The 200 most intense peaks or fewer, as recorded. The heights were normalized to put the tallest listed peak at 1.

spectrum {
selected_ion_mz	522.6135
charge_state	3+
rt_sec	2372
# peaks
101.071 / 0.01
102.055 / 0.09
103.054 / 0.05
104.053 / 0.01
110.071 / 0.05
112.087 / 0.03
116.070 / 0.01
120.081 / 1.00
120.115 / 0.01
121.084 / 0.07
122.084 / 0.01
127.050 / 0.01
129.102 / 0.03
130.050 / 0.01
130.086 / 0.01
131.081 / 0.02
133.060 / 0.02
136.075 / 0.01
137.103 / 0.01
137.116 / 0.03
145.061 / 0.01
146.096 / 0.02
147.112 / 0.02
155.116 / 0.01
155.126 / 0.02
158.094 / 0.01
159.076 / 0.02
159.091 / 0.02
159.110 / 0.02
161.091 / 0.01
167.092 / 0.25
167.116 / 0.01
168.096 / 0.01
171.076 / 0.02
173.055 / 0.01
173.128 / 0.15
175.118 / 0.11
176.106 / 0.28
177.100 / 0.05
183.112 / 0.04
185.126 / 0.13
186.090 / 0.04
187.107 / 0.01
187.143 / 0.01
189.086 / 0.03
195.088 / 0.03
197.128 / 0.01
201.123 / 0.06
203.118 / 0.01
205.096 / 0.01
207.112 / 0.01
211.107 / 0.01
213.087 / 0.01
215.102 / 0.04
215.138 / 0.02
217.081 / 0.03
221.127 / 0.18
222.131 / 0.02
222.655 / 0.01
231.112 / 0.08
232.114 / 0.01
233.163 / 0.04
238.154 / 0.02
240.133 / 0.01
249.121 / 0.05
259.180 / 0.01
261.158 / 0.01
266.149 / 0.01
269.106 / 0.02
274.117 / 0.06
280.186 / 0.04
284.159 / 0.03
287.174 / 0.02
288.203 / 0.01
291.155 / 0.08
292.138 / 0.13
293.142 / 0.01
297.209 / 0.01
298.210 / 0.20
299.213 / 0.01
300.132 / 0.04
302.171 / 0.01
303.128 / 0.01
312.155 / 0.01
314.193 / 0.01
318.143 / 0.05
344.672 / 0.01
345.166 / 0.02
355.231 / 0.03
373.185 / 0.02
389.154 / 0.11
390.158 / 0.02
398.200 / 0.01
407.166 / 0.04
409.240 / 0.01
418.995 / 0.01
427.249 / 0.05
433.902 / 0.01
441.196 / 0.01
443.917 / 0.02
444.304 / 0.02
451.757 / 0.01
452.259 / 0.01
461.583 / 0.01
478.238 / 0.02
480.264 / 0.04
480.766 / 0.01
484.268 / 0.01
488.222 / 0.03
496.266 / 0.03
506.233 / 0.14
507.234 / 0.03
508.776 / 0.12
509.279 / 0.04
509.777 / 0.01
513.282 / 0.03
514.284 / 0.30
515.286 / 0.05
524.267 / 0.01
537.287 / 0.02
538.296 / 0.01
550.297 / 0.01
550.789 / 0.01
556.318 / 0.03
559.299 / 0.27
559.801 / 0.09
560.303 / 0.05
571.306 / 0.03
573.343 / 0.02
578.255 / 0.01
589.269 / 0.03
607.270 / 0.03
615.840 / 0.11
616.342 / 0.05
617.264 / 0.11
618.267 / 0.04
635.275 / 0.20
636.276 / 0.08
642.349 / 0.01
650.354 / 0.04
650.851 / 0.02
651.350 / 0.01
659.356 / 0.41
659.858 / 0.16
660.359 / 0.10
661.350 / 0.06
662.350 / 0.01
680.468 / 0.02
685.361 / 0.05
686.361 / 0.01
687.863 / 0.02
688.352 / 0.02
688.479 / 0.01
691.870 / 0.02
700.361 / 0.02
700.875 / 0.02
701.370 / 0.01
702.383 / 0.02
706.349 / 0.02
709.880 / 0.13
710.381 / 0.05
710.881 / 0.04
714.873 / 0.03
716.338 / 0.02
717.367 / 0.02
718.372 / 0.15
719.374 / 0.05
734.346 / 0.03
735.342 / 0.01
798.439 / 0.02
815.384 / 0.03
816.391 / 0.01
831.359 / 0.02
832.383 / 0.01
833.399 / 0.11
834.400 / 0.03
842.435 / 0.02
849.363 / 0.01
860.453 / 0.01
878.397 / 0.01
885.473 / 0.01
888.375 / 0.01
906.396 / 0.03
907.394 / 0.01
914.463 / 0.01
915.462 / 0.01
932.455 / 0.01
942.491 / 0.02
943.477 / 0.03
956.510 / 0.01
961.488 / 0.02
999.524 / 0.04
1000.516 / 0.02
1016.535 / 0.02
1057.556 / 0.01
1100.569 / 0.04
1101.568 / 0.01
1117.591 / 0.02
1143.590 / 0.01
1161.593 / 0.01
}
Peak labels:
m/z 175.118: y1
m/z 444.304: y3
m/z 222.655: y3++
m/z 573.343: y4
m/z 287.174: y4++
m/z 702.383: y5
m/z 451.757: y7++
m/z 480.264: y8++
m/z 1016.535: y9
m/z 508.776: y9++
m/z 1117.591: y10
m/z 559.299: y10++
m/z 615.840: y11++
m/z 659.356: y12++
m/z 709.880: y13++
m/z 249.121: b2
m/z 314.193: y2-NH3
m/z 556.318: y4-NH3
m/z 685.361: y5-NH3
m/z 798.439: y6-NH3
m/z 885.473: y7-NH3
m/z 942.491: y8-NH3
m/z 999.524: y9-NH3
m/z 1100.569: y10-NH3
m/z 550.297: y10-H2O++
m/z 550.789: y10-NH3++
m/z 650.354: y12-H2O++
m/z 700.875: y13-H2O++
m/z 231.112: b2-H2O
m/z 318.143: b3-H2O
m/z 221.127: a2
m/z 127.050: internal GS-H2O
m/z 131.081: internal TG-CO
m/z 145.061: internal GS
m/z 159.076: internal TG
m/z 161.091: internal TS-CO
m/z 171.076: internal TS-H2O
m/z 173.128: internal SL-CO
m/z 183.112: internal SL-H2O
m/z 187.143: internal LT-CO
m/z 189.086: internal TS
m/z 197.128: internal LT-H2O
m/z 201.123: internal SL
m/z 215.138: internal LT
m/z 284.159: internal TSL-H2O
m/z 302.171: internal TSL
m/z 303.128: internal TGGS
m/z 102.055: immonium E
m/z 112.087: immonium R-NH3
m/z 120.081: immonium F
m/z 121.084: immonium F M+1
m/z 222.131: a2 M+1
m/z 232.114: b2-H2O M+1
m/z 452.259: y7++ M+1
m/z 480.766: y8++ M+1
m/z 509.279: y9++ M+1
m/z 509.777: y9++ M+2
m/z 559.801: y10++ M+1
m/z 560.303: y10++ M+2
m/z 616.342: y11++ M+1
m/z 650.851: y12-H2O++ M+1
m/z 651.350: y12-H2O++ M+2
m/z 659.858: y12++ M+1
m/z 660.359: y12++ M+2
m/z 686.361: y5-NH3 M+1
m/z 701.370: y13-H2O++ M+1
m/z 710.381: y13++ M+1
m/z 710.881: y13++ M+2
m/z 1101.568: y10-NH3 M+1
Matches:
* FTSLTGGSLEELRR (prob. 0.99)
PTMs: none
Monoisotopic mass: 1564.8209 Da
Mass error: -1.4 ppm
Explained intensity: 48%
Bond coverage: 11 of 13
From protein: DNA-dependent protein kinase catalytic subunit (PRKDC, P78527)
Protein positions: 1699-1712
Organism: Homo sapiens
Cleavage: one end was not made by the enzyme
Residues whose order the peaks leave open: S8-L9, L12-R13

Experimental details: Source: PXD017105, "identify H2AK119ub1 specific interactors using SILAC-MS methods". The material is from Homo sapiens. Sample details: strain: HEK293T; material: nuclear extract pull-down; extract: mononucleosome pull-down, in-gel digest; bait: H2AK119ub1 mononucleosome and unmodified H2A mononucleosome mixed. The peptides come from proteins digested with trypsin. Instrument used: Q Exactive. Fragmentation used: HCD.